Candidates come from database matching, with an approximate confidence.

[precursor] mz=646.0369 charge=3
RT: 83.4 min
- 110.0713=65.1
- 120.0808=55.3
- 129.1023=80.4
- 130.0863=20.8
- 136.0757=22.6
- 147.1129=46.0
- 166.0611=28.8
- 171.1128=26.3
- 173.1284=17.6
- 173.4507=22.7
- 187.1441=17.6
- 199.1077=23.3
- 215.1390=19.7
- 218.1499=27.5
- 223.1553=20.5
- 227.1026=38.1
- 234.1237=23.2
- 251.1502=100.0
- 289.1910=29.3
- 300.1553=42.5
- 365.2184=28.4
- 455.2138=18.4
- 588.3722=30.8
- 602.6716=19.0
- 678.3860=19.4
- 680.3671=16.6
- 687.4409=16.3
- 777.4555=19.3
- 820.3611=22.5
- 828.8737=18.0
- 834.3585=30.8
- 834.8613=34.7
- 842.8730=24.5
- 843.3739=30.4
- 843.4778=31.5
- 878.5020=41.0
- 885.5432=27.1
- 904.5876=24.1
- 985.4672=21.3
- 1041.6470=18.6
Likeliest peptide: LHTLDDSIHTLILVFAK (very likely)
Mods: none; Chemical formula: C90H146N22O25; Precursor error: +3.1 ppm; Explained intensity: 46%; Protein match: Periplasmic protein (SMUL_2939, A0AA86E0U1); Position in protein: 58-74; Organism: Sulfurospirillum multivorans; Precursor neutral mass: 1935.089 Da; Stretches of unproven order: L1-H2, T3-I8, T10-I12, L13-V14
Peak labels:
  110.07 immonium H
  120.08 immonium F
  129.10 y1-H2O
  130.09 y1-NH3
  147.11 y1
  218.15 y2
  223.16 a2
  251.15 b2
  289.19 y5++
  365.22 y3
  680.37 b12++
  843.48 y15++
  904.59 y8
  1041.65 y9

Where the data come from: Species listed for the study: Sulfurospirillum multivorans and Sulfurospirillum cavolei NBRC 109482. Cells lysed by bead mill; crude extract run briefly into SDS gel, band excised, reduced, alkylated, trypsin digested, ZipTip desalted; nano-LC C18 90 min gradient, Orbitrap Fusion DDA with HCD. Sample details: material: cells; extract: crude extract, short SDS gel cleanup. Enzyme used for proteolysis: trypsin. Acquired on Orbitrap Fusion with HCD.